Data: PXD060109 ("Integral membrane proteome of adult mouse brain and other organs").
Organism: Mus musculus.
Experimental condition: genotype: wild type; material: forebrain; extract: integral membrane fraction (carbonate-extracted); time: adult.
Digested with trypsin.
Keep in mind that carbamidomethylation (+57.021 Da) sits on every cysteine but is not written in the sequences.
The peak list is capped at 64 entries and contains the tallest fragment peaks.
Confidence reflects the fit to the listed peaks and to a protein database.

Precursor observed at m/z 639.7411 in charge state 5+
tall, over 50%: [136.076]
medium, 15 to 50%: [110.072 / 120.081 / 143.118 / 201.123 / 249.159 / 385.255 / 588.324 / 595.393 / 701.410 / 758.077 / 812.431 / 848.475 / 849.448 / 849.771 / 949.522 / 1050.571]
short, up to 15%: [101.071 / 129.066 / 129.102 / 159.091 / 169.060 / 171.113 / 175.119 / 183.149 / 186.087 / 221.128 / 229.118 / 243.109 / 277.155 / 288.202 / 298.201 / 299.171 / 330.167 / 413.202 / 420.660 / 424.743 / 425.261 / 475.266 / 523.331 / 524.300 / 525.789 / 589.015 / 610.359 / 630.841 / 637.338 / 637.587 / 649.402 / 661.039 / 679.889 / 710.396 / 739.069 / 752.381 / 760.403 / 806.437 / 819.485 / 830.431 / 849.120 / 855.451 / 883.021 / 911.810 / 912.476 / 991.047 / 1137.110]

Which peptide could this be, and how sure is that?
- YLGQGLQYGSFTDLRHPTDLLSHPLPLR, almost certain

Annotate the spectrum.
136.076 imm. Y | 249.159 a2 | 595.393 y5 | 758.077 y20^3+ | 812.431 y21^3+ | 120.081 imm. F | 201.123 internal-LS | 110.072 imm. H | 385.255 y3 | 143.118 internal-LG-CO | 589.015 y15^3+ | 101.071 imm. Q | 175.119 y1 | 186.087 internal-GQ | 243.109 internal-GQG | 277.155 b2 | 819.485 y7 | 739.069 y19^3+ | 679.889 y12^2+ | 299.171 internal-LGQ | 171.113 internal-LG | 760.403 b7 | 661.039 y17^3+ | 298.201 y5^2+ | 523.331 y9^2+ | 991.047 y17^2+ | 883.021 y15^2+ | 288.202 y2 | 911.810 y24^3+
Apparently also in the isolation window: DLTTFLYHLR/2 at m/z 639.85, with 229.118 b2 | 330.167 b3 | 425.261 y3 | 588.324 y4 | 701.410 y5 | 848.475 y6 | 949.522 y7 | 1050.571 y8